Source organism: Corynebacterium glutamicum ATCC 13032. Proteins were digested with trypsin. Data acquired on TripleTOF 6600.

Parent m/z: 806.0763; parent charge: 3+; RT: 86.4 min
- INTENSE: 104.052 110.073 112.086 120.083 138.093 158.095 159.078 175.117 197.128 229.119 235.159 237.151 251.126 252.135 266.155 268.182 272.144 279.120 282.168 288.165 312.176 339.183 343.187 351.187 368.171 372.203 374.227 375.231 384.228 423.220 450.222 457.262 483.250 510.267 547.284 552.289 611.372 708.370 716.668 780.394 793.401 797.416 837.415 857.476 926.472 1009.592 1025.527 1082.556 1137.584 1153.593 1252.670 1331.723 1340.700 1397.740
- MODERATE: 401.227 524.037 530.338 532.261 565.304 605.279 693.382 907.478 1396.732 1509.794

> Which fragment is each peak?
104.052	M immonium
110.073	H immonium
112.086	R-NH3 immonium
120.083	F immonium
158.095	y(1)-NH3
175.117	y(1)
251.126	a(2)
279.120	b(2)
375.231	y(3)
532.261	b(5)-H2O
547.284	y(5)
780.394	y(7)-NH3
797.416	y(7)
926.472	y(8)
1025.527	y(9)
1082.556	y(10)
1153.593	y(11)
1252.670	y(12)
1396.732	y(14)
1509.794	y(15)

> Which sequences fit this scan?
MFTGIVEELGSVAGVEHLGDSIR
Certainty: secure
Runners-up: none found

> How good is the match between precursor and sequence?
The mass error is -1.4 ppm, as the calculated m/z is 806.0774.

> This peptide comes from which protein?
Riboflavin synthase (Cgl1596, Q8NQ51), residues 1 to 23.